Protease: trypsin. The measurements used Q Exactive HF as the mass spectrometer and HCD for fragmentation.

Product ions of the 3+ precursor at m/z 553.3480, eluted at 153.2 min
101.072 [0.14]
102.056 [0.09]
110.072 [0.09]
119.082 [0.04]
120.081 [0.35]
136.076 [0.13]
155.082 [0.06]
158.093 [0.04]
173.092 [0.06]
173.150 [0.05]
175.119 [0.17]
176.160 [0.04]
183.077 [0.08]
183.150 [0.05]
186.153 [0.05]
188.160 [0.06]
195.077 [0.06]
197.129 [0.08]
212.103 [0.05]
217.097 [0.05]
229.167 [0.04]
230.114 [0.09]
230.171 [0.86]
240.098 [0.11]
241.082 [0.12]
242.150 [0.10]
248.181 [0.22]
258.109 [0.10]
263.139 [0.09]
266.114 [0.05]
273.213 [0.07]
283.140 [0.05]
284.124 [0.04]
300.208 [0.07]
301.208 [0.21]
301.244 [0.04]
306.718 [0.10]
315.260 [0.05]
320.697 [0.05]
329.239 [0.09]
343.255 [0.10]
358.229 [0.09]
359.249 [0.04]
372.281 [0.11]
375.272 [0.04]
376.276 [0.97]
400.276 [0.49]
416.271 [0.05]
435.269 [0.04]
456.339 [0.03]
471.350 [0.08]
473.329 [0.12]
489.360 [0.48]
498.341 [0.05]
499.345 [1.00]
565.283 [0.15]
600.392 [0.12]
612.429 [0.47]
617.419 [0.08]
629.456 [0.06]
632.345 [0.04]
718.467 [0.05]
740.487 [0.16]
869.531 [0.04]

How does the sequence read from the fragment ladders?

Precursor: m/z 553.3480; charge: 3+; neutral mass: 1657.022 Da.

The y series goes from the C-terminus, and its starting value is water plus a proton (19.018):
y1 376.276: +357.258 = K(+229.16)
y2 489.360: +113.084 = L/I
y3 617.419: +128.059 = Q
y4 718.467: +101.048 = T
From the last y ion to the whole peptide (MH+): 939.56 = an unresolved gap

b series read N-terminus first; origin at a proton (1.007):
b1 301.208: +300.201 = A with the terminal +229.16
b2 400.276: +99.068 = V
b3 499.345: +99.069 = V
b4 612.429: +113.084 = L/I
b5 740.487: +128.058 = Q
b6 869.531: +129.044 = E

Given the precursor mass, the b ion at 869.531 and the y ion at 718.467 break bonds that are 71.04 apart: A

The matched peptide is (tmt)-AVVLQEATQIK(tmt), calculated mass 1657.018 Da. The steps do not tell L from I, so the letters chosen there are not shown by the ladders.

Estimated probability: 99%
Fragment matches: 101.072 -> imm. Q | 102.056 -> imm. E | 155.082 -> int. AT-H2O | 173.092 -> int. AT | 212.103 -> int. TQ-H2O | 230.114 -> int. TQ | 230.171 -> cleaved tag | 240.098 -> int. QE-H2O | 242.150 -> int. LQ | 258.109 -> int. QE | 273.213 -> a1 | 301.208 -> b1 | 359.249 -> y1-NH3 | 372.281 -> a2 | 376.276 -> y1 | 400.276 -> b2 | 471.350 -> a3 | 489.360 -> y2 | 499.345 -> b3 | 600.392 -> y3-NH3 | 612.429 -> b4 | 617.419 -> y3 | 718.467 -> y4 | 740.487 -> b5 | 869.531 -> b6